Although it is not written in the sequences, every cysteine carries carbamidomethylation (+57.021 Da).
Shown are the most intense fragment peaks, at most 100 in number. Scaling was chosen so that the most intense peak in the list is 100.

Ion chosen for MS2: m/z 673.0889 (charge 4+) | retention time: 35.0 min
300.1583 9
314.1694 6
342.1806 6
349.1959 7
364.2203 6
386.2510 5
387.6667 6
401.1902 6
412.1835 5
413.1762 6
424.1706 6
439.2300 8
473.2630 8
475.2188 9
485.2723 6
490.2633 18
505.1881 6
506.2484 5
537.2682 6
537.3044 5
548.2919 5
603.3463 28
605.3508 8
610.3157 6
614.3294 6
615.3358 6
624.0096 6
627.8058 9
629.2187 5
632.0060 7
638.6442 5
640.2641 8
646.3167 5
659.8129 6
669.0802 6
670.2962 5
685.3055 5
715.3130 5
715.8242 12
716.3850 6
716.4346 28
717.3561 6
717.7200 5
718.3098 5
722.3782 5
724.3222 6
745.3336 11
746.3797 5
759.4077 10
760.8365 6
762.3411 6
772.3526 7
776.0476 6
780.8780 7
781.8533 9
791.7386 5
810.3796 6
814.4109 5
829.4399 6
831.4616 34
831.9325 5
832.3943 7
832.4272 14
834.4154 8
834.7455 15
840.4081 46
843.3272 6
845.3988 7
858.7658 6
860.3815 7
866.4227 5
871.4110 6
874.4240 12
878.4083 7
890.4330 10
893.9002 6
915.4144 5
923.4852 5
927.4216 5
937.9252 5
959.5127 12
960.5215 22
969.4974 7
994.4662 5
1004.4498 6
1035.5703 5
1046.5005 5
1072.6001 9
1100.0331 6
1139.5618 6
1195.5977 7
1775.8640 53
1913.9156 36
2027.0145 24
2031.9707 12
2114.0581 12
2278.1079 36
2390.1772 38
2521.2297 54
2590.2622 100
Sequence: VAELYSIHN[Deamidated]SGDKSDIQDLLESVR [favoured]; or VAELYSIHNSGDKSDIQDLLESVR at M+1 [outside chance]
A deamidated peptide is hard to tell from a heavier isotope of the unmodified one.
Precursor neutral mass: 2688.326 Da
Assignments (top candidate): y4 (490.2633), y5 (603.3463), y6 (716.4346), y7 (831.4616), y8 (959.5127), y9 (1072.6001), y13^2 (759.4077), y17 (1913.9156), y17^3 (638.6442), y18 (2027.0145), y19 (2114.0581), y21 (2390.1772), y21^2 (1195.5977), y22^3 (840.4081), y23 (2590.2622), b3 (300.1583), b9-17^2 (506.2484), AEL internal (314.1694)

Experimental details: Origin (species): Mus musculus. The sample: material: bone marrow myeloma cells; treatment: immunoprecipitation with anti-YBX1 antibody; extract: YBX1 immunoprecipitate, in-gel trypsin digest. Peptides were generated by digestion with trypsin. Instrument used: Q Exactive HF. Fragmentation used: CID.